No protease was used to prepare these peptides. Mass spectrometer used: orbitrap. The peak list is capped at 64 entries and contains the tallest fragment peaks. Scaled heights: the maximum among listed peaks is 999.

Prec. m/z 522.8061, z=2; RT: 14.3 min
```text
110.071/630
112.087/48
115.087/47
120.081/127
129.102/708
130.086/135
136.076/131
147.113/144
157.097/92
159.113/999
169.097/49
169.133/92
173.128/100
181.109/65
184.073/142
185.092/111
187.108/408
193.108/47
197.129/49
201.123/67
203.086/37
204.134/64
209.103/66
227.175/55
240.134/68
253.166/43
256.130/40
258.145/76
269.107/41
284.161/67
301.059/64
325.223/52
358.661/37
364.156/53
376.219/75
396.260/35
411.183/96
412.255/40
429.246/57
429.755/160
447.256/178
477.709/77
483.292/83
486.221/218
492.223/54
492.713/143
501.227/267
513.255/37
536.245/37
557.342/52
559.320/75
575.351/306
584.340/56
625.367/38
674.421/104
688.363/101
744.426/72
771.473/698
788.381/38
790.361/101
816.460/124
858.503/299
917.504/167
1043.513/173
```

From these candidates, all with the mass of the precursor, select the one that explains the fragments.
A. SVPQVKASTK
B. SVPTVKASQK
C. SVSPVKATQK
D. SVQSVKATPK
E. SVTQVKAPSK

Option: C; peptide: SVSPVKATQK. Matches among the b and y ions: 5 for A, 5 for B, 9 for C, 4 for D and 4 for E.

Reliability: 0.99
Fragment matches: 159.113: a2 | 129.102: y1-H2O | 771.473: y7 | 187.108: b2 | 575.351: y5 | 858.503: y8 | 447.256: y4 | 429.755: y8(2+) | 147.113: y1 | 130.086: y1-NH3 | 185.092: internal-SP | 674.421: y6 | 169.133: internal-PV-CO | 157.097: internal-SP-CO | 258.145: y2-NH3 | 376.219: y3 | 284.161: internal-VSP | 429.246: y4-H2O | 325.223: internal-PVK | 557.342: y5-H2O | 169.097: b2-H2O | 197.129: internal-PV | 256.130: b3-H2O | 412.255: internal-SPVK | 625.367: internal-PVKATQ | 396.260: internal-PVKA
Further peaks fit a co-eluting peptide: KTKEGVREV (2+), giving 559.320: y5 | 688.363: y6 | 816.460: y7 | 917.504: y8